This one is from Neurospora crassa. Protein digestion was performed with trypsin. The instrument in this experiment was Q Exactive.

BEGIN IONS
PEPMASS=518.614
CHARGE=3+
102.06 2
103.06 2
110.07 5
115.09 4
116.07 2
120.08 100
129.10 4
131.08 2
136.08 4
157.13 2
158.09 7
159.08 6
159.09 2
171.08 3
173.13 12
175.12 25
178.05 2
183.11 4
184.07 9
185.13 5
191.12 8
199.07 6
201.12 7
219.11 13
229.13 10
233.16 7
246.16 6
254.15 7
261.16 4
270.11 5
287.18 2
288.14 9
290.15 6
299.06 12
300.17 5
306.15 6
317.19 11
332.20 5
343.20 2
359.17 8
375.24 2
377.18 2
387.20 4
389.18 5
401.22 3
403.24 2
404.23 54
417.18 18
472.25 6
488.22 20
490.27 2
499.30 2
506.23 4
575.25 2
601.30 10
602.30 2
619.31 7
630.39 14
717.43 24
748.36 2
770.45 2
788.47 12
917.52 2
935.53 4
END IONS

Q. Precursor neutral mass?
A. The value is 1552.820 Da, the product of (m/z − 1.00728) and 3.

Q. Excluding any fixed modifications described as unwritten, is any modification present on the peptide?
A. The answer is no.

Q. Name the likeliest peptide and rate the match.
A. ESAFALFASLLSAAR 99%

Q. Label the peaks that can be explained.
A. {"102.06": "a1", "120.08": "imm. F", "131.08": "internal-SA-CO", "157.13": "internal-AL-CO", "158.09": "y1-NH3", "159.08": "internal-SA", "173.13": "internal-SL-CO", "175.12": "y1", "183.11": "internal-SL-H2O", "185.13": "internal-AL", "191.12": "internal-AF-CO", "199.07": "b2-H2O", "201.12": "internal-SL", "219.11": "internal-AF", "229.13": "y2-NH3", "233.16": "internal-LF-CO", "246.16": "y2", "261.16": "internal-LF", "270.11": "b3-H2O", "288.14": "internal-SAF-H2O", "290.15": "internal-AFA", "300.17": "y3-NH3", "306.15": "internal-SAF", "317.19": "y3", "332.20": "internal-FAL", "377.18": "internal-SAFA", "387.20": "y4-NH3", "403.24": "internal-AFAL", "404.23": "y4", "417.18": "b4-H2O", "488.22": "b5-H2O", "499.30": "y5-H2O", "506.23": "b5", "601.30": "b6-H2O", "619.31": "b6", "630.39": "y6", "717.43": "y7", "748.36": "b7-H2O", "770.45": "y8-H2O", "788.47": "y8", "917.52": "y9-H2O", "935.53": "y9"}

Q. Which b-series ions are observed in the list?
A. b5 and b6.

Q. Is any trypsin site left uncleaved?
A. The peptide contains none.

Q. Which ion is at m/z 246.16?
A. You are looking at y2 at m/z 246.16, which corresponds to the last 2 residues (AR), charge 1+.

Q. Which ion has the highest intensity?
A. Assignment for m/z 120.08: imm. F, i.e. the immonium ion of phenylalanine.